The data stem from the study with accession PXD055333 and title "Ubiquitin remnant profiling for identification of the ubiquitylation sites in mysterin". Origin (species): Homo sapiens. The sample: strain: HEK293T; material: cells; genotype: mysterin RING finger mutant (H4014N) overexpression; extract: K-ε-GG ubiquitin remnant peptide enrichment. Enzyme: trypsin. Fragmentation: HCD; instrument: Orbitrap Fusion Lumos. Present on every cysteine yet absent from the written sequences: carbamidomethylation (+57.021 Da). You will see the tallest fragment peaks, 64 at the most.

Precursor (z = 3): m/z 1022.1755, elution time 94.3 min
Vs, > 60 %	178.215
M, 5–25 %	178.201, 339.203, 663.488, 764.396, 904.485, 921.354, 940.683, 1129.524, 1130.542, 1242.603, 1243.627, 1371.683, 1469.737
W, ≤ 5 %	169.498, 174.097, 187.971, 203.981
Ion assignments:
1129.524,y8
1242.603,y9
1469.737,y11
904.485,y14++
339.203,internal-PLQ
First choice: IIQDYYCTLSPLQVQLYEDFAK(+114.04)SR (prob. 60%); else anything else (prob. 40%)
Neutral mass: 3063.505 Da